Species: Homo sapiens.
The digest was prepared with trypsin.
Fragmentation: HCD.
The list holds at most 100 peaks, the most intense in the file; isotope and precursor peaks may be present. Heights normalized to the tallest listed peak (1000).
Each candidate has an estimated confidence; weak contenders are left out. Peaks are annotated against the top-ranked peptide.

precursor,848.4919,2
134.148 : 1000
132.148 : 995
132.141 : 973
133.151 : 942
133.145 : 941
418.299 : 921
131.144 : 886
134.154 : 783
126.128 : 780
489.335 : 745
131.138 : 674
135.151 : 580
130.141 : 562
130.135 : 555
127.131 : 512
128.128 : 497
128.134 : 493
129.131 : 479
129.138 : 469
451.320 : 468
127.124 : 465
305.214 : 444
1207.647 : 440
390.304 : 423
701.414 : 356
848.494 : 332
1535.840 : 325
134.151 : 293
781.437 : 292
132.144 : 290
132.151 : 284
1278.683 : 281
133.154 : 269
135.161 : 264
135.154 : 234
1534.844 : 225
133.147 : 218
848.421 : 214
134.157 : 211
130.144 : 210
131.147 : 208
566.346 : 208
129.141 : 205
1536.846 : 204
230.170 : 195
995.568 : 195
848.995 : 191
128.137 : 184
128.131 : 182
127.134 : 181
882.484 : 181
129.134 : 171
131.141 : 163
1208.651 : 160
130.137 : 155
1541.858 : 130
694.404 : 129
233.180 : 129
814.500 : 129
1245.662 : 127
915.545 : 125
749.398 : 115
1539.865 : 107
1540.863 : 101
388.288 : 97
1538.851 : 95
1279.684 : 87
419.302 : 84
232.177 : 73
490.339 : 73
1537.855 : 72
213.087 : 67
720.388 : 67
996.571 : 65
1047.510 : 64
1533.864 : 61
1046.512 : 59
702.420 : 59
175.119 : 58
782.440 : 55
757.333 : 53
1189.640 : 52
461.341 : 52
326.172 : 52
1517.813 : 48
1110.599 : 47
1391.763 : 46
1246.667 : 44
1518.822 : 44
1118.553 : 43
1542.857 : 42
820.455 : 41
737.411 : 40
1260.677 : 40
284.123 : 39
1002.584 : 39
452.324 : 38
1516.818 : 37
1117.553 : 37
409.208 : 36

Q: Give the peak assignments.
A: tag reporter = 126.13, tag reporter = 127.12, tag reporter = 127.13, tag reporter = 127.13, tag reporter = 128.13, tag reporter = 128.13, tag reporter = 128.13, tag reporter = 128.14, tag reporter = 129.13, tag reporter = 129.13, tag reporter = 129.14, tag reporter = 129.14, tag reporter = 130.14, tag reporter = 130.14, tag reporter = 130.14, tag reporter = 130.14, tag reporter = 131.14, tag reporter = 131.14, tag reporter = 131.14, tag reporter = 131.15, tag reporter = 132.14, tag reporter = 132.14, tag reporter = 132.15, tag reporter = 132.15, tag reporter = 133.15, tag reporter = 133.15, tag reporter = 133.15, tag reporter = 133.15, tag reporter = 134.15, tag reporter = 134.15, tag reporter = 134.15, tag reporter = 134.16, tag reporter = 135.15, tag reporter = 135.15, tag reporter = 135.16, internal PD = 213.09, internal APD = 284.12, cleaved tag = 305.21, internal PDL = 326.17, a1 = 390.30, b1 = 418.30, b1 M+1 = 419.30, y1 = 451.32, y1 M+1 = 452.32, a2 = 461.34, b2 = 489.34, b2 M+1 = 490.34, y2 = 566.35, y3 = 694.40, b4 = 701.41, b4 M+1 = 702.42, y4 = 781.44, y4 M+1 = 782.44, b5 = 814.50, p^2+ = 848.49, p^2+ M+1 = 849.00, y5 = 882.48, b6 = 915.55, y6 = 995.57, y6 M+1 = 996.57, b7 = 1002.58, y7 = 1110.60, y8-18 = 1189.64, y8 = 1207.65, y8 M+1 = 1208.65, b9 = 1245.66, b9 M+1 = 1246.67, y9-18 = 1260.68, y9 = 1278.68, y9 M+1 = 1279.68

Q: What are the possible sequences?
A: (+304.21)-IAPDLTSQDK(+304.21)
How sure: high

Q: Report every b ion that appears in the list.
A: b1, b2, b4, b5, b6, b7 and b9.

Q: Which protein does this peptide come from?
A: Dihydroorotate dehydrogenase (quinone), mitochondrial (DHODH, Q02127), residues 255 to 264.

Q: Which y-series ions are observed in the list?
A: y1, y2, y3, y4, y5, y6, y7, y8 and y9.